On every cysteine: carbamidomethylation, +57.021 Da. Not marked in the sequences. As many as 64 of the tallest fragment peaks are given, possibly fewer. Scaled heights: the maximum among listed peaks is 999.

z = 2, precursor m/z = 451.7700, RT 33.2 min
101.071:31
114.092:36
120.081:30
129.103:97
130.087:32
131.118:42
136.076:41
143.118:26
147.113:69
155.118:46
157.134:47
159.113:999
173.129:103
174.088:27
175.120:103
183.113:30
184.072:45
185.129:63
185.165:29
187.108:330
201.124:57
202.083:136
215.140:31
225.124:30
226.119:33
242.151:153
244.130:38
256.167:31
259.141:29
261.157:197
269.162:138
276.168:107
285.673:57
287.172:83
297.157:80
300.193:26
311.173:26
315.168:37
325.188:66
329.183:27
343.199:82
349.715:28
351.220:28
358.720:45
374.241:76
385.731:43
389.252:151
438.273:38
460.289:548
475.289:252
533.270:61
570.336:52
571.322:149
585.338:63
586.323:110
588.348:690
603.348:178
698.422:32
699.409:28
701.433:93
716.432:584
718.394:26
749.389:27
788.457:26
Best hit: SVLQTINK [99%]
PTMs: none
Chemical formula: C39H71N11O13
Calculated mass: 901.5233 Da
Intensity explained: 51%
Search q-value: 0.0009
From protein: Monocarboxylate transporter 1 (Slc16a1, G3IDS7)
Position in protein: 237-244
Observed mass: 901.525 Da
Residues whose order the peaks leave open: S1-V2
Matched peaks:
* 147.113 = y1
* 261.157 = y2
* 374.241 = y3
* 475.289 = y4
* 603.348 = y5
* 716.432 = y6
* 358.720 = y6 2+
* 187.108 = b2
* 300.193 = b3
* 129.103 = y1-H2O
* 130.087 = y1-NH3
* 244.130 = y2-NH3
* 585.338 = y5-H2O
* 586.323 = y5-NH3
* 698.422 = y6-H2O
* 699.409 = y6-NH3
* 349.715 = y6-H2O 2+
* 159.113 = a2
* 215.140 = TI internal
* 242.151 = LQ internal
* 311.173 = TIN-H2O internal
* 325.188 = LQT-H2O internal
* 329.183 = TIN internal
* 343.199 = LQT internal
* 101.071 = Imm-Q
Probably co-isolated: GGSLQALTR (2+, m/z 451.76): y1 175.120, b3 202.083, y2 276.168, b4 315.168, y3 389.252, y4 460.289, y5 588.348, y6 701.433

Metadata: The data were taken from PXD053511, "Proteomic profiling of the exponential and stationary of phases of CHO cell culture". The sample material stems from Cricetulus griseus. The sample: strain: CHO-K1GS (non-antibody producing); material: cell pellet; medium: CD FortiCHO with 4 mM L-glutamine; treatment: cycloheximide before harvest; dose: 100 µg/ml for 5 min; time: 96 h (exponential phase). The digest was prepared with trypsin. Acquired on Orbitrap Eclipse with HCD.